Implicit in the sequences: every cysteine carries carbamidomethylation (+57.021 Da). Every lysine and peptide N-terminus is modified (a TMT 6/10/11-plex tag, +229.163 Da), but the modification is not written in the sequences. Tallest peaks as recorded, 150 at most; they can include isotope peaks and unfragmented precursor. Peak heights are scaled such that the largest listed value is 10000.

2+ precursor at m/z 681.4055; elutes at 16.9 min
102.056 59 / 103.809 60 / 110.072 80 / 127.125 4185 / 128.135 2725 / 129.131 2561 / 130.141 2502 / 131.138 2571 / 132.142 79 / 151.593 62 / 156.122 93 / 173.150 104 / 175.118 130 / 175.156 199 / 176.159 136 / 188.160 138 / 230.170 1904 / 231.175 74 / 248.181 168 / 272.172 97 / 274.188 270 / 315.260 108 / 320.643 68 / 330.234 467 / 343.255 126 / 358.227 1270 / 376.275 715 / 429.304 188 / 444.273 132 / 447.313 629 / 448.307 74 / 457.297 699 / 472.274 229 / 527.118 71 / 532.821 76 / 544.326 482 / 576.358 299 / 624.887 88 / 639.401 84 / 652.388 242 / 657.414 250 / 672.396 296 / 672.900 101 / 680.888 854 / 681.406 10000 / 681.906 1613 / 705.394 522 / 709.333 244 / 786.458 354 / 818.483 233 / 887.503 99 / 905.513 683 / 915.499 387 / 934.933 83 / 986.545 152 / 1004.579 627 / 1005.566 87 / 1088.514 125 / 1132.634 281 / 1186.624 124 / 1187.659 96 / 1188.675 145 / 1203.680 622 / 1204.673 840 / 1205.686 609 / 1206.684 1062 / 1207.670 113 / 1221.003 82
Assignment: QVSIEEAK, secure, 99%
PTMs: only the fixed ones
Elemental formula: C54[13C]8H106N12[15N]2O19
Precursor mass error: -0.2 ppm
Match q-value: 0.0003
Matched peaks: 102.056 = imm(E) | 127.125 = reporter ion | 128.135 = reporter ion | 129.131 = reporter ion | 130.141 = reporter ion | 131.138 = reporter ion | 132.142 = reporter ion iso1 | 230.170 = tag ion | 231.175 = tag ion iso1 | 330.234 = a1 | 358.227 = b1 | 376.275 = y1 | 429.304 = a2 | 447.313 = y2 | 457.297 = b2 | 544.326 = b3 | 576.358 = y3 | 639.401 = b4-H2O | 657.414 = b4 | 672.396 = prec-H2O^2+ | 672.900 = prec-H2O^2+ iso1 | 681.406 = prec^2+ | 681.906 = prec^2+ iso1 | 705.394 = y4 | 786.458 = b5 | 818.483 = y5 | 887.503 = y6-H2O | 905.513 = y6 | 915.499 = b6 | 986.545 = b7 | 1004.579 = y7

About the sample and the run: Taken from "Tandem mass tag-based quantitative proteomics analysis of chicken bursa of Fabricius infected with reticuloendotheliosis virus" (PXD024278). The sample is from Gallus gallus. Bursa ground in liquid nitrogen, TCA/acetone precipitation, SDS lysis, trypsin digestion, TMT labelling and pooling, high-pH reversed-phase fractionation into 6 fractions; nanoLC (EASY-nLC 1000) Q Exactive Plus DDA. Sample details: strain: specific-pathogen-free chicken; material: bursa of Fabricius; fraction: 5. The digestion used trypsin. Instrument: Q Exactive Plus, HCD.